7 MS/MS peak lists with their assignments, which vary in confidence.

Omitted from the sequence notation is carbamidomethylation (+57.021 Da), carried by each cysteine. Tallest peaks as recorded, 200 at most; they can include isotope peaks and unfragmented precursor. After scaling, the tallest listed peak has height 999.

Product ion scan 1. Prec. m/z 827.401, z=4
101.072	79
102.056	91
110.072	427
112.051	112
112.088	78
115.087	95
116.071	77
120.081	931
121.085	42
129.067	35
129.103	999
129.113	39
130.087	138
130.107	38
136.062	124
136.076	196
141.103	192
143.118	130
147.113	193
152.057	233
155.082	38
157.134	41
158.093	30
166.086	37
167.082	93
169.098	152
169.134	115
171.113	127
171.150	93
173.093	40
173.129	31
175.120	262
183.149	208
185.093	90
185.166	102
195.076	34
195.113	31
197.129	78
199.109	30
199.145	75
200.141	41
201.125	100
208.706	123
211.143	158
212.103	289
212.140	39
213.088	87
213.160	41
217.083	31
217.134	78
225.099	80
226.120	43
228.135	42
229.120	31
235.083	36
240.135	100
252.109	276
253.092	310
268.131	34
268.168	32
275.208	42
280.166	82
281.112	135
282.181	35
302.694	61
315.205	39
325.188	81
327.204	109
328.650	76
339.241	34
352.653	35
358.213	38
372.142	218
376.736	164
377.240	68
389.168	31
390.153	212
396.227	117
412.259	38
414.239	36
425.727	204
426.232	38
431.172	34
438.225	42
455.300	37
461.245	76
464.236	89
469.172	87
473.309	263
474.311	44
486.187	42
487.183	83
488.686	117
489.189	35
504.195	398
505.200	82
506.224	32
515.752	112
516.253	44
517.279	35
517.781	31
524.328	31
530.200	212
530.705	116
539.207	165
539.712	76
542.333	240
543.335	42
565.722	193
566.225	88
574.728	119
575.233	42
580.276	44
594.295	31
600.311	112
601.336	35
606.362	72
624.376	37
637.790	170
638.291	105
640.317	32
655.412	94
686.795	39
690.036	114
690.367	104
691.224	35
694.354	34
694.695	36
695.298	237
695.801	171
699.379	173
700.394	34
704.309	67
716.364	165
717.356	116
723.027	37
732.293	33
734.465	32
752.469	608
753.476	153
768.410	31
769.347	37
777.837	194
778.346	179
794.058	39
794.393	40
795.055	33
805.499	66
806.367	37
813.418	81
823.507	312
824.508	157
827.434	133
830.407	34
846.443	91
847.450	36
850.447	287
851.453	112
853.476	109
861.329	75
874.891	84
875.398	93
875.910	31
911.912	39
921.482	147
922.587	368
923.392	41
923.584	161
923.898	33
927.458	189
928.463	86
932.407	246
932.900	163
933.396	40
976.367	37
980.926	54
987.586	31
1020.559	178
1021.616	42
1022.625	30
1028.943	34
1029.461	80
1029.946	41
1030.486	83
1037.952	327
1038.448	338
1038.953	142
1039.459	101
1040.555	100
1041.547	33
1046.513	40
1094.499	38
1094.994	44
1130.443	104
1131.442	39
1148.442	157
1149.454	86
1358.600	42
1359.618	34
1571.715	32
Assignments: imm(E) at 102.056, imm(H) at 110.072, imm(F) at 120.081, imm(F) isotope at 121.085, y1-H2O at 129.103, y1-NH3 at 130.087, y1-H2O isotope at 130.107, int(AP-CO) at 141.103, int(VA-CO) at 143.118, y1 at 147.113, int(TA-H2O) at 155.082, int(AP) at 169.098, int(VA) at 171.113, int(VV-CO) at 171.150, int(TA) at 173.093, int(PI-CO) at 183.149, int(DP-CO) at 185.093, int(LV-CO) at 185.166, int(PT) at 199.109, int(VV) at 199.145, int(NL-CO) at 200.141, int(PI) at 211.143, int(NP) at 212.103, int(DP) at 213.088, int(LV) at 213.160, int(DT) at 217.083, a2 at 225.099, int(NL) at 228.135, b2-H2O at 235.083, int(HN) at 252.109, b2 at 253.092, int(VAP) at 268.168, y2 at 275.208, int(API) at 282.181, int(PNL) at 325.188, int(NLV) at 327.204, int(PIK) at 339.241, b3-H2O at 372.142, y7-H3PO4 2+ at 376.736, y7-H3PO4 2+ isotope at 377.240, int(HHN) at 389.168, b3 at 390.153, y8-H3PO4 2+ at 412.259, y7 2+ at 425.727, y7 2+ isotope at 426.232, b7 2+ at 431.172, y4-H2O at 455.300, y8 2+ at 461.245, y4 at 473.309, y4 isotope at 474.311, b4-H2O at 486.187, b8 2+ at 488.686, b8 2+ isotope at 489.189, b4 at 504.195, b4 isotope at 505.200, int(KFDD) at 506.224, b9-H2O 2+ at 530.200, b9-H2O 2+ isotope at 530.705, b9 2+ at 539.207, b9 2+ isotope at 539.712, y5-H3PO4 at 542.333, y5-H3PO4 isotope at 543.335, b10-H2O 2+ at 565.722, b10-H2O 2+ isotope at 566.225, b10 2+ at 574.728, b10 2+ isotope at 575.233, int(PIKFD) at 601.336, y6-H3PO4 at 655.412, int(PIKFDD) at 716.364, b6 at 732.293, y7-H3PO4 at 752.469, y7-H3PO4 isotope at 753.476, y8-H3PO4 at 823.507, y8-H3PO4 isotope at 824.508, y7 at 850.447, y7 isotope at 851.453, b7 at 861.329, b15 2+ at 874.891, b15 2+ isotope at 875.398, y8 at 921.482, b16-H2O 2+ at 923.392, b16-H2O 2+ isotope at 923.898, b16 2+ at 932.407, b8 at 976.367, b17 2+ at 980.926, y9 at 1020.559, b18-H2O 2+ at 1028.943, b18 2+ at 1037.952, b18 2+ isotope at 1038.448, b18 2+ 2nd isotope at 1038.953, b18 2+ 3rd isotope at 1039.459, b19 2+ at 1094.499, b19 2+ isotope at 1094.994, b10-H2O at 1130.443, b10-H2O isotope at 1131.442, b10 at 1148.442, b10 isotope at 1149.454
Best hit: DHHNPMEDTAPIKFDDPNLVVAPLS[+79.9663]PTKK [secure]
Calculated mass: 3305.5792 Da
From protein: Extragenic suppressor of kinetochore protein 1 (NCU15835, V5IMC7)

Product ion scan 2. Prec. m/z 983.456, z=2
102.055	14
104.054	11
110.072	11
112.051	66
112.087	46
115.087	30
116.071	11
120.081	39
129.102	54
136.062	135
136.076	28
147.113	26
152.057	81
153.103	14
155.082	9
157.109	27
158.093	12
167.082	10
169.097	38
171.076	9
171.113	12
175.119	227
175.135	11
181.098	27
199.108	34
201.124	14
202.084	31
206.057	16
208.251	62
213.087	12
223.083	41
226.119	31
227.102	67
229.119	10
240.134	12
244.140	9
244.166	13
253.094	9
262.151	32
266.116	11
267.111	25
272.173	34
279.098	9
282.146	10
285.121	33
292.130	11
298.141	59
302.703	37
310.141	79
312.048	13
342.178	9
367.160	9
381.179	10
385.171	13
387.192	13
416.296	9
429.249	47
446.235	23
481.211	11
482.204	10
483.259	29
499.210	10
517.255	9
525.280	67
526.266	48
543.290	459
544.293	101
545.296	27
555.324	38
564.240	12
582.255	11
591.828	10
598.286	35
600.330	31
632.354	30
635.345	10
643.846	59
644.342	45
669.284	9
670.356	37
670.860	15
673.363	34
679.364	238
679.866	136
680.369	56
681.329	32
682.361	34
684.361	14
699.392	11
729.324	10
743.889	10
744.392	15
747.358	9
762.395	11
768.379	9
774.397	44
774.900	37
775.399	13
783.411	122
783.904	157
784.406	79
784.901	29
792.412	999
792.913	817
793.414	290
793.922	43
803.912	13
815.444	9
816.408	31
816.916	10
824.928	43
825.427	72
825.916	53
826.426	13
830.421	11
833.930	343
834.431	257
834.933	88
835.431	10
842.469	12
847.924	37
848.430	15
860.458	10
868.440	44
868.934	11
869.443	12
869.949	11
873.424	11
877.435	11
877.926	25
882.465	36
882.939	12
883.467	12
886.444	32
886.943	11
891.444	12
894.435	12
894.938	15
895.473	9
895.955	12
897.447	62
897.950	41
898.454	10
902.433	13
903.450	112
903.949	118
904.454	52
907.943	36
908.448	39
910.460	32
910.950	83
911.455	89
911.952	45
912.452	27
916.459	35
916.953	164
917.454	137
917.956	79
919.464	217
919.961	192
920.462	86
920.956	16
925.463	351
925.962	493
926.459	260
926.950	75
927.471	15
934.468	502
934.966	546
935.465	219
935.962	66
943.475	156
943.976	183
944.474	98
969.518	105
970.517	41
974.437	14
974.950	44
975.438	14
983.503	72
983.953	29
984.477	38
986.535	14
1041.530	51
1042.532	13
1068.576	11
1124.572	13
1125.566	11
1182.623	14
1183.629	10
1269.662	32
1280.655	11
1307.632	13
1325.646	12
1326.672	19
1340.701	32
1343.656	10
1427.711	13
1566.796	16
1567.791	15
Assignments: imm(E) at 102.055, imm(R-NH3) at 112.087, y1-H2O at 157.109, y1-NH3 at 158.093, y1 at 175.119, int(PE-CO) at 199.108, int(SL) at 201.124, b2 at 202.084, int(PE) at 227.102, y2-H2O at 244.140, y2 at 262.151, int(PPS) at 282.146, b3-H3PO4 at 285.121, int(PEA) at 298.141, int(PEAS) at 385.171, y4 at 446.235, y5-H2O at 525.280, y5-NH3 at 526.266, y5 at 543.290, y5 isotope at 544.293, y5 2nd isotope at 545.296, b6-H3PO4 at 582.255, int(PEASNV) at 598.286, y11 2+ at 600.330, y12 2+ at 643.846, y12 2+ isotope at 644.342, b7-H3PO4 at 669.284, y13-H2O 2+ at 670.356, y13-H2O 2+ isotope at 670.860, y13 2+ at 679.364, y13 2+ isotope at 679.866, y13 2+ 2nd isotope at 680.369, y6-NH3 at 682.361, y6 at 699.392, y14 2+ at 743.889, y14 2+ isotope at 744.392, y15-H2O 2+ at 783.411, y15-NH3 2+ at 783.904, y15-NH3 2+ isotope at 784.406, y15-NH3 2+ 2nd isotope at 784.901, y15 2+ at 792.412, y15 2+ isotope at 792.913, y15 2+ 2nd isotope at 793.414, y15 2+ 3rd isotope at 793.922, y16-H3PO4 2+ at 833.930, y16-H3PO4 2+ isotope at 834.431, y16-H3PO4 2+ 2nd isotope at 834.933, y16-H3PO4 2+ 3rd isotope at 835.431, precursor-H3PO4 2+ at 934.468, precursor-H3PO4 2+ isotope at 934.966, precursor-H3PO4 2+ 2nd isotope at 935.465, precursor-H3PO4 2+ 3rd isotope at 935.962, y9-NH3 at 969.518, y9-NH3 isotope at 970.517, precursor-NH3 2+ at 974.950, y9 at 986.535, y10-NH3 at 1068.576, y11-NH3 at 1182.623, y11-NH3 isotope at 1183.629, y12-NH3 at 1269.662, b13-H3PO4 at 1325.646, y13-NH3 at 1340.701, y15-NH3 at 1566.796, y15-NH3 isotope at 1567.791
Best hit: NST[+79.9663]PEASNVSSLRPPSSR [secure]
Calculated mass: 1964.8953 Da
From protein: RNA-binding protein VTS1 (vts1, Q7RZQ3)

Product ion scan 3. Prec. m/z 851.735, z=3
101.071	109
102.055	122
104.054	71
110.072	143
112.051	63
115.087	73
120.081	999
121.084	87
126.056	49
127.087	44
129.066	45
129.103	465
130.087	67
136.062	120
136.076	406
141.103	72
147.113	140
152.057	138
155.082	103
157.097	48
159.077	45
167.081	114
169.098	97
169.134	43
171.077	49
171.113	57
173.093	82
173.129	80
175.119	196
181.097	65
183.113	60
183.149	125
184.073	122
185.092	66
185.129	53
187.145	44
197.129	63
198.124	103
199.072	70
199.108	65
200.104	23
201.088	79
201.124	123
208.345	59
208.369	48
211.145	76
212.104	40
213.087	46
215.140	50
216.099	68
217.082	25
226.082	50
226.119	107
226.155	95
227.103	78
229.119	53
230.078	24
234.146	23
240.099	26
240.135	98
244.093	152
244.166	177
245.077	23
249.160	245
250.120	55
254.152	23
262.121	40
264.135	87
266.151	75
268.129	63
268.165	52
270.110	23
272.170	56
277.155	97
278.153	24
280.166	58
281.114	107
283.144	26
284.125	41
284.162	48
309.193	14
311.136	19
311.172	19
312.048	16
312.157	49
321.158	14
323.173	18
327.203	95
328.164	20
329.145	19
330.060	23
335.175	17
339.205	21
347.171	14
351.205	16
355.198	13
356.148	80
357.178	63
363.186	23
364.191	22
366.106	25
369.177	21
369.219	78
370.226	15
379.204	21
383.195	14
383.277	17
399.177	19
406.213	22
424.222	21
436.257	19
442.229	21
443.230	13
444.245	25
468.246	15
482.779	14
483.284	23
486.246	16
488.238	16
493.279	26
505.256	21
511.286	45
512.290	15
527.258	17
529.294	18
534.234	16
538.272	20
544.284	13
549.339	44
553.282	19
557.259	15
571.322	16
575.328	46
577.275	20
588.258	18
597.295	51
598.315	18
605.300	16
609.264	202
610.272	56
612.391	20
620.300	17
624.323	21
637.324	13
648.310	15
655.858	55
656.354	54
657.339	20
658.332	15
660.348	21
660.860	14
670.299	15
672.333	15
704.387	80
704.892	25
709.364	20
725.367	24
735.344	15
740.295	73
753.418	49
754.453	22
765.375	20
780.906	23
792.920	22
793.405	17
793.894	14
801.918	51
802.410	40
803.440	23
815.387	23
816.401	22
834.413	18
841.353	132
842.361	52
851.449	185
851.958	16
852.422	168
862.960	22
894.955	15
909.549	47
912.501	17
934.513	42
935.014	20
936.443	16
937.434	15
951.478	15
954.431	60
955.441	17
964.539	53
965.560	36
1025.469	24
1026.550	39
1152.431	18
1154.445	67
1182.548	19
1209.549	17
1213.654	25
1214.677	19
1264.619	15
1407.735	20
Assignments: imm(M) at 104.054, imm(F) at 120.081, imm(F) isotope at 121.084, y1-H2O at 129.103, y1-NH3 at 130.087, imm(Y) at 136.076, y1 at 147.113, y2-H2O at 226.155, y2 at 244.166, a2 at 249.160, b2 at 277.155, y3-H3PO4 at 327.203, int(PST[+79.9663]) at 366.106, int(LTMP) at 443.230, y5-H3PO4 at 511.286, y5-H3PO4 isotope at 512.290, y5 at 609.264, y5 isotope at 610.272, y7 at 841.353, y7 isotope at 842.361, y8 at 954.431, y8 isotope at 955.441, y9 at 1025.469
Best hit: YLSTGTLDNFSLDTALTMPST[+79.9663]PK [favoured]; or YLSTGTLDNFSLDTALTMPS[+79.9663]TPK [outside chance]
The site of the modification is ambiguous.
From protein: Kinesin (nkin-2, V5IMM6)

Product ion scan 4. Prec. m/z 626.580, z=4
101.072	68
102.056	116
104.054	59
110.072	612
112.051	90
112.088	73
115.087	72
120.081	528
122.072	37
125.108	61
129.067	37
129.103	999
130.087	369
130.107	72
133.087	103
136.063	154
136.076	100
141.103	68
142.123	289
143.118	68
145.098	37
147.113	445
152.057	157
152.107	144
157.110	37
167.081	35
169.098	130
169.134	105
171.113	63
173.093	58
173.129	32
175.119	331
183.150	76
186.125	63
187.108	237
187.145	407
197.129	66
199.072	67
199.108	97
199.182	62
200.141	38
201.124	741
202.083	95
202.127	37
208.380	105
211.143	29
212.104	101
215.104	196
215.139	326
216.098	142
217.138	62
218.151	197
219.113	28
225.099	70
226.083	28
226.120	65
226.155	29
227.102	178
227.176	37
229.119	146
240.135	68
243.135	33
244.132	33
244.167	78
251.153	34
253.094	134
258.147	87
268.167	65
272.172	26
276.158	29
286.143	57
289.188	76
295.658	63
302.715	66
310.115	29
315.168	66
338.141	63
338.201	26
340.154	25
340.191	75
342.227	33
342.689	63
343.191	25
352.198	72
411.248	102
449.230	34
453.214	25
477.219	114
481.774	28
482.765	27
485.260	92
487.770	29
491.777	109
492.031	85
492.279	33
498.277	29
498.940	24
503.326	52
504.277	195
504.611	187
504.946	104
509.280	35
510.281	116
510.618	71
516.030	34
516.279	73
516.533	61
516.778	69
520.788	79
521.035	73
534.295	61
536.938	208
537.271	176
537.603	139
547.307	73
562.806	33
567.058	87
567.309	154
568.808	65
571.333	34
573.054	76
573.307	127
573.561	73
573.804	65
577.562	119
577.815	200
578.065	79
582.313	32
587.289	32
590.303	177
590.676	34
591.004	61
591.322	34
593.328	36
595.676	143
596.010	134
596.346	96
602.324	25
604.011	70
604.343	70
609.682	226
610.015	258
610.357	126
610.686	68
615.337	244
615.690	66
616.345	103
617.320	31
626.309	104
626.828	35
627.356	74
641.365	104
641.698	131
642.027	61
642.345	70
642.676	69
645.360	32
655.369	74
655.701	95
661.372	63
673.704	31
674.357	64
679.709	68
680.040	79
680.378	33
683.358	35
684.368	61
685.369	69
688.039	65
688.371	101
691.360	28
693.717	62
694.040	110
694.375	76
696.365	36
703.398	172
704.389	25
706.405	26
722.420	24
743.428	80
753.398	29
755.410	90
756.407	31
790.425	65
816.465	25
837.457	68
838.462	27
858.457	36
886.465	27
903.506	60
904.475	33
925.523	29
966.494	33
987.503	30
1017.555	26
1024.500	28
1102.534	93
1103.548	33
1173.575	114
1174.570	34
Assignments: imm(Q) at 101.072, imm(E) at 102.056, imm(H) at 110.072, y1-H2O at 129.103, y1-NH3 at 130.087, y1-H2O isotope at 130.107, y1 at 147.113, a2 at 187.145, b2-H2O at 197.129, b2 at 215.139, y2-H2O at 258.147, y2 at 276.158, y15 3+ at 567.309, y20 4+ at 573.054, y20 4+ isotope at 573.307, y20 4+ 2nd isotope at 573.561, y10 2+ at 587.289, y5 at 615.337, y5 isotope at 616.345, b6 at 691.360, y6 at 743.428, y7 at 858.457, y17-H2O 2+ at 966.494, y8 at 987.503, y9 at 1102.534, y10 at 1173.575, y10 isotope at 1174.570
Best hit: LTPNQHLILSNVADEDKPELEK [probable]
Calculated mass: 2502.2966 Da
From protein: Sulfite reductase [NADPH] subunit beta (cys-4, Q7S8U6)

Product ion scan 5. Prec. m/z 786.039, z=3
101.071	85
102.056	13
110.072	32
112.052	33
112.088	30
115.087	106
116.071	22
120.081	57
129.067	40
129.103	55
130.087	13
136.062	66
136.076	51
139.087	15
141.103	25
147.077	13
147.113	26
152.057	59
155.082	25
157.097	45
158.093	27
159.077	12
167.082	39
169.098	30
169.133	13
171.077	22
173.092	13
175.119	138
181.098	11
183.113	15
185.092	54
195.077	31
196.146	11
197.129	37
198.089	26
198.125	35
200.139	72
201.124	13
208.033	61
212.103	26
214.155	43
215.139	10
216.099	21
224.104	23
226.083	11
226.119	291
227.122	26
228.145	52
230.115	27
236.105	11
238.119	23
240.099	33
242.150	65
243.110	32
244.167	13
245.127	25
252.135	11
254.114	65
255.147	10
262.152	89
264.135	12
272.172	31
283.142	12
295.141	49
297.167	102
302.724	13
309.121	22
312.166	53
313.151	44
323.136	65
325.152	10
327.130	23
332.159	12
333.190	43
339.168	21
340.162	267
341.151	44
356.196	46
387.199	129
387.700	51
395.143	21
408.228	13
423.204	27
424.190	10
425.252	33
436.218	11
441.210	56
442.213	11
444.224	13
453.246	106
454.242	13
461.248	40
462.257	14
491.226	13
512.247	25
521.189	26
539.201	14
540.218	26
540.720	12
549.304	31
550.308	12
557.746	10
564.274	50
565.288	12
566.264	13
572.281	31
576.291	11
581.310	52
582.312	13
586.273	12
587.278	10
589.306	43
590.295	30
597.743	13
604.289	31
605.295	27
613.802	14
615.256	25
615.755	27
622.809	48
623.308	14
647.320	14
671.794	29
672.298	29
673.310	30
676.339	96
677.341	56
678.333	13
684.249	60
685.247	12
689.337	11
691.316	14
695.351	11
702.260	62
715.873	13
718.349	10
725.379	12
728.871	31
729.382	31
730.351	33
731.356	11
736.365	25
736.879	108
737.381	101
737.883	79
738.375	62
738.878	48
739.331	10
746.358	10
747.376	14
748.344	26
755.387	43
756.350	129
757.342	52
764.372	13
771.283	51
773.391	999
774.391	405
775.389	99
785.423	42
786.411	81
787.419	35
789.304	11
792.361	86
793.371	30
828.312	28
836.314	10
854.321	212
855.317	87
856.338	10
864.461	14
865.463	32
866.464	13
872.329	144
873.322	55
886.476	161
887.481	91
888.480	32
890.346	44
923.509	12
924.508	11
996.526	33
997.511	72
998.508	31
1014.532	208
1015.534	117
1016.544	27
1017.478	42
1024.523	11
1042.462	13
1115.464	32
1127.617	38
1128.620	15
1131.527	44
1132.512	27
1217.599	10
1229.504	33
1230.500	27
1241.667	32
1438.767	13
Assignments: imm(Q) at 101.071, imm(R-NH3) at 112.088, imm(Y) at 136.076, int(PS-CO) at 157.097, y1-NH3 at 158.093, int(AS) at 159.077, int(PS-H2O) at 167.082, y1 at 175.119, int(PS) at 185.092, int(SQ-H2O) at 198.089, int(PQ-CO) at 198.125, int(IQ-CO) at 214.155, int(SQ) at 216.099, int(PQ) at 226.119, int(PQ) isotope at 227.122, b2 at 228.145, int(IQ) at 242.150, int(QN) at 243.110, y2-NH3 at 245.127, y2 at 262.152, int(PSQ-H2O) at 295.141, b3-H3PO4 at 297.167, int(PSQ) at 313.151, y3 at 333.190, int(PQN) at 340.162, int(QNI) at 356.196, y7 2+ at 387.199, y7 2+ isotope at 387.700, b3 at 395.143, int(TPQN) at 441.210, int(TPQN) isotope at 442.213, y4-NH3 at 444.224, int(PQNI) at 453.246, y4 at 461.248, int(PSQQA) at 512.247, b5-H2O at 521.189, b5 at 539.201, b11-H3PO4 2+ at 566.264, y5-NH3 at 572.281, y5 at 589.306, b6-H3PO4 at 604.289, b11 2+ at 615.256, b11 2+ isotope at 615.755, b12-H3PO4 2+ at 622.809, b12-H3PO4 2+ isotope at 623.308, b12 2+ at 671.794, b12 2+ isotope at 672.298, y6 at 676.339, y6 isotope at 677.341, b6-H2O at 684.249, b6-H2O isotope at 685.247, b7-H3PO4 at 691.316, b6 at 702.260, y13-NH3 2+ at 725.379, y7-H2O at 755.387, b7-H2O at 771.283, y7 at 773.391, y7 isotope at 774.391, y7 2nd isotope at 775.389, b7 at 789.304, b14 2+ at 792.361, b8-H2O at 872.329, y8 at 886.476, y8 isotope at 887.481, y8 2nd isotope at 888.480, b8 at 890.346, y9-H2O at 996.526, y9-NH3 at 997.511, y9-NH3 isotope at 998.508, y9 at 1014.532, y9 isotope at 1015.534, y9 2nd isotope at 1016.544, b10-H3PO4 at 1017.478, b10 at 1115.464, y10 at 1127.617, y10 isotope at 1128.620, b11-H3PO4 at 1131.527, b11 at 1229.504, b11 isotope at 1230.500, y11 at 1241.667
Best hit: RAS[+79.9663]GSYSTPQNIQIPSQQASR [probable]
Calculated mass: 2355.0969 Da
From protein: Oxysterol binding protein 1 (NCU00579, V5IQK7)

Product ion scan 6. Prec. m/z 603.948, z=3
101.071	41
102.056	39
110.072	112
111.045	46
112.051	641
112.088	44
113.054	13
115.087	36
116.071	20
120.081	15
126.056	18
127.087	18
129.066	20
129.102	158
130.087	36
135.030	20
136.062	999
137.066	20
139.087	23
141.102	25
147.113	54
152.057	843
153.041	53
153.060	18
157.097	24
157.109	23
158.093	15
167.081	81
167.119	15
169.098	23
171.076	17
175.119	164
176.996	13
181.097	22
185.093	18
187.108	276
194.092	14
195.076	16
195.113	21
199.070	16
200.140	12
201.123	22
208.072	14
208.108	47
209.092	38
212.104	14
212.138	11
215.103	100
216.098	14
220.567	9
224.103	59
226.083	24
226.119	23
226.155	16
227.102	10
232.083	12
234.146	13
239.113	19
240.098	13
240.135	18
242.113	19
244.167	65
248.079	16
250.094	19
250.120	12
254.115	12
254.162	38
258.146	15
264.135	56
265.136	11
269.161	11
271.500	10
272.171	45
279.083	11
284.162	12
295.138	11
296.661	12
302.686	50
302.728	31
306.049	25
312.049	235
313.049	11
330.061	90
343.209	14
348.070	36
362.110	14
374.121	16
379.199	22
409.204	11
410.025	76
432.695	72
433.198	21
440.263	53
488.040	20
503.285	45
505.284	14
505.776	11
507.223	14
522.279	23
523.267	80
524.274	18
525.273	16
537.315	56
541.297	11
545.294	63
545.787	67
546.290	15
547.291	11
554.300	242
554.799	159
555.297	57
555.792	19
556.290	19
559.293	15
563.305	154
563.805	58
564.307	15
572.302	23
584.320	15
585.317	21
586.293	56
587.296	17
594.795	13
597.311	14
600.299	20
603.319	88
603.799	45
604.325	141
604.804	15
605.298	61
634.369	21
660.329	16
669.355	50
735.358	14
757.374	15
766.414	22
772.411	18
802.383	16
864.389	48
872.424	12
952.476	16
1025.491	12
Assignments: imm(Q) at 101.071, imm(H) at 110.072, imm(R-NH3) at 112.088, y1-H2O at 157.109, y1-NH3 at 158.093, y1 at 175.119, b2 at 239.113, y5 2+ at 269.161, y3 at 343.209, b8-H2O 2+ at 409.204, y4 at 440.263, b5 at 523.267, b5 isotope at 524.274, y5 at 537.315, y6 at 634.369
Best hit: THGNLPSQSSS[+79.9663]PPPPAR [uncertain]; or THGNLPSQSS[+79.9663]SPPPPAR [outside chance]; or THGNLPSQS[+79.9663]SSPPPPAR [outside chance]; or THGNLPS[+79.9663]QSSSPPPPAR [outside chance]
The site of the modification is ambiguous.
From protein: FKH1 (NCU00019, Q7RY86)

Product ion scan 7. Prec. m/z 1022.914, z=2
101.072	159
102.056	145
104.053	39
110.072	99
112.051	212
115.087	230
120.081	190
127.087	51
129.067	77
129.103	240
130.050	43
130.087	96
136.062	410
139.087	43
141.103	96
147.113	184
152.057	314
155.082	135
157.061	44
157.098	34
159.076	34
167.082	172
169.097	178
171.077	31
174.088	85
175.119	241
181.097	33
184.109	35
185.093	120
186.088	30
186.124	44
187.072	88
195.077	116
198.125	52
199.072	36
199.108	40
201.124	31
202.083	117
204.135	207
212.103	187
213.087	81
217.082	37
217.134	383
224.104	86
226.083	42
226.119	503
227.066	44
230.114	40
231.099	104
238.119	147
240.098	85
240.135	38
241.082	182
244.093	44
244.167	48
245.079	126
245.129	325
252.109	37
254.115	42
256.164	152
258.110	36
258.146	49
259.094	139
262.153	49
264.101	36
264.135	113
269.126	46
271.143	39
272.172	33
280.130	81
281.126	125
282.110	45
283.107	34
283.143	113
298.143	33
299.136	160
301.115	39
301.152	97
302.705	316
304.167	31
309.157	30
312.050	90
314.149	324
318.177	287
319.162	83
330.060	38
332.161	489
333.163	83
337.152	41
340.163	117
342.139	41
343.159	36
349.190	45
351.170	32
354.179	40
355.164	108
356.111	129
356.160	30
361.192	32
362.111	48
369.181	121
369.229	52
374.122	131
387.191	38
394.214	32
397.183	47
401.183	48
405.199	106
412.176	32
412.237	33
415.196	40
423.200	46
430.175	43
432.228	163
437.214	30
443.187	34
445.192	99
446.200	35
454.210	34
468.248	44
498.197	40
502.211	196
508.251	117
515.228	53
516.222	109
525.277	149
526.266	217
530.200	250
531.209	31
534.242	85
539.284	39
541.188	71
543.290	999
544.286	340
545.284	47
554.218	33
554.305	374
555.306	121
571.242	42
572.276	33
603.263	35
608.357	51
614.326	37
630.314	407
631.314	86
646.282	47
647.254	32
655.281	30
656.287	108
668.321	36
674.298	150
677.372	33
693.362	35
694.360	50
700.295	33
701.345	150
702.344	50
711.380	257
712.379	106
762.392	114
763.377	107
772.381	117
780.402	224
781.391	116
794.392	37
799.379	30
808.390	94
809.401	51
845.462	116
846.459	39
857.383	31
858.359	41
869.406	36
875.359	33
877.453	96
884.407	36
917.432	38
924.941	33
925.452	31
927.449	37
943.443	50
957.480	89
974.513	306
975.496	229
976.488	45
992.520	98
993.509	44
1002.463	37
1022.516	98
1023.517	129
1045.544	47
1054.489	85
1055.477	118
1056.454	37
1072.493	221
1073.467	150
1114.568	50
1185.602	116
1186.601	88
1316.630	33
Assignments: imm(Q) at 101.072, imm(M) at 104.053, imm(F) at 120.081, y1-H2O at 129.103, y1-NH3 at 130.087, y1 at 147.113, a2 at 174.088, y2-H2O at 186.124, b2 at 202.083, y2 at 204.135, a3 at 271.143, b3-H2O at 281.126, b3-NH3 at 282.110, b3 at 299.136, y3-NH3 at 301.152, int(SPF-H2O) at 314.149, y3 at 318.177, int(SPF) at 332.161, int(SPF) isotope at 333.163, int(PQN) at 340.163, int(PPS[+79.9663]) at 362.111, int(PQNG) at 397.183, int(PAPQN) at 508.251, b5-H2O at 515.228, y5-NH3 at 526.266, int(PPS[+79.9663]PA) at 530.200, int(PFSMA) at 534.242, y5 at 543.290, y6 at 614.326, b6-NH3 at 647.254, y7-NH3 at 694.360, y7 at 711.380, y7 isotope at 712.379, y8-H3PO4 at 780.402, y9-H3PO4 at 877.453, y10-H3PO4 at 974.513, y11-H3PO4 at 1045.544, y10 at 1072.493
Best hit: NSPFSMAS[+79.9663]APPS[+79.9663]PAPQNGK [probable]; or NSPFS[+79.9663]MASAPPS[+79.9663]PAPQNGK [outside chance]
The site of the modification is ambiguous.
Calculated mass: 2043.8163 Da
From protein: tRNA-specific adenosine deaminase (NCU01888, V5IQN6)

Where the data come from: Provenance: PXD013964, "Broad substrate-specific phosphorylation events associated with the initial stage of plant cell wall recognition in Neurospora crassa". Sample source (organism): Neurospora crassa. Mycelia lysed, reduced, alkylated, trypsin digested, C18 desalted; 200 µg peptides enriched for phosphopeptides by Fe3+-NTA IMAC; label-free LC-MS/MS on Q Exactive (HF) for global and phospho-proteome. The digesting enzyme was trypsin.